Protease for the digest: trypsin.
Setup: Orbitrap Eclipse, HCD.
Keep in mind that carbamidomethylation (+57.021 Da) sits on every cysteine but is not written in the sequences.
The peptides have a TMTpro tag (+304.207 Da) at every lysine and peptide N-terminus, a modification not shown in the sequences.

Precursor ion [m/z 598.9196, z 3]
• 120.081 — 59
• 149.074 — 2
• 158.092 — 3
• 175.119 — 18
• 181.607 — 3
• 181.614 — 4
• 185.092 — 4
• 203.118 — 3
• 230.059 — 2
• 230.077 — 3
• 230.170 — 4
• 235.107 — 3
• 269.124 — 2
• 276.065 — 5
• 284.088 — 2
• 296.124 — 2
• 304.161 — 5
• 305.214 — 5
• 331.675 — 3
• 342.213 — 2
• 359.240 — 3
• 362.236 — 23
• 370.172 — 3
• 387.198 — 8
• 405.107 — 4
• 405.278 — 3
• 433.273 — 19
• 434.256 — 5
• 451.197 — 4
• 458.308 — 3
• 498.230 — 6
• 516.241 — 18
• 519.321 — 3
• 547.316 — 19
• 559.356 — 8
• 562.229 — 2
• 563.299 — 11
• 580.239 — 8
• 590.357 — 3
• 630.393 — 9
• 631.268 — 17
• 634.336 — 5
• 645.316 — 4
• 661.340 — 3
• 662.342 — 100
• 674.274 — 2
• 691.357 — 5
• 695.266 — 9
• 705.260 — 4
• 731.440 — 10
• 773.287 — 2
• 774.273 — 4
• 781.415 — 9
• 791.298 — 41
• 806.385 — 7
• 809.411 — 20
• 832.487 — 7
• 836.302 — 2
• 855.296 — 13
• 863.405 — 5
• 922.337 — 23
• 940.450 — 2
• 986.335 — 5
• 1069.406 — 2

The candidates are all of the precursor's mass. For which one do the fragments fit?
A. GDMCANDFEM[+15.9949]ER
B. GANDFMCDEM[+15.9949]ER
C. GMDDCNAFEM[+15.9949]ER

B (GANDFMCDEM[+15.9949]ER). The b and y ions that match come to 5 for A, 13 for B and 5 for C.

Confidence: 99%
Matched peaks:
y1	175.119
y2	304.161
y3	451.197
y4	580.239
y5	695.266
y6	855.296
y7	986.335
b1	362.236
b2	433.273
b3	547.316
b4	662.342
b5	809.411
b6	940.450
y1-NH3	158.092
y3-CH4SO	387.198
y4-CH4SO	516.241
y4-H2O	562.229
y5-CH4SO	631.268
y6-CH4SO	791.298
y7-CH4SO	922.337
y8-CH4SO	1069.406
b4-NH3	645.316
a2	405.278
a3	519.321
a5	781.415
int ND	230.077
int CD	276.065
int CDE	405.107
imm. F	120.081
tag ion	305.214